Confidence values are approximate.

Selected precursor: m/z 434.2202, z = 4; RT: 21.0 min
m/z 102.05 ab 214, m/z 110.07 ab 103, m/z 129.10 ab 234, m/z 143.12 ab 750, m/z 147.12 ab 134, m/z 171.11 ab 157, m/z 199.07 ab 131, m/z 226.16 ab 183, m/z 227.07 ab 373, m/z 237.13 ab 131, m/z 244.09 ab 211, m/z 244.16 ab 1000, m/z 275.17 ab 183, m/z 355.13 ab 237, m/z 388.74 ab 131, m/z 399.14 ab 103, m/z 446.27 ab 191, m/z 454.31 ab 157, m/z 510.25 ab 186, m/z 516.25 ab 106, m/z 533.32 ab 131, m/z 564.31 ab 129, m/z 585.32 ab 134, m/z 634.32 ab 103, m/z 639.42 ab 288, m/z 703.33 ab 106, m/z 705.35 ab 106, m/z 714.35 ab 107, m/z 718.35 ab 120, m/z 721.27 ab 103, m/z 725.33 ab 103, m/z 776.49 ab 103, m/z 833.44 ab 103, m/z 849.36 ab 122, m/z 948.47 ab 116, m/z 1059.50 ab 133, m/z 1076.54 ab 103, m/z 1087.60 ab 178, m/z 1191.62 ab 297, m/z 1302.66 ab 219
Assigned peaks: 129.10 -> y1-H2O, 143.12 -> a2, 171.11 -> b2, 226.16 -> y2-H2O, 244.16 -> y2, 388.74 -> y7^2, 454.31 -> y4, 639.42 -> y6, 1191.62 -> y10, 1302.66 -> y11-NH3
Sequences that fit:
#1 GIEDQDNWHGKPIPK [fairly confident, 90%]
Modified residues: none
Theoretical neutral mass: 1732.8533 Da
Error: -0.9 ppm
Intensity explained: 44%
Bonds covered: 6 of 14
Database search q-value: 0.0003
Order taken from the database: G1-I2, E3-Q5, D6-W8, G10-K11, P12-I13, P14-K15

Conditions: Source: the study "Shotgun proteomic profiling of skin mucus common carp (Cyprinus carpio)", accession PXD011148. The biological source of the sample is Cyprinus carpio. The digesting enzyme was trypsin. Instrument for these spectra: TripleTOF 5600.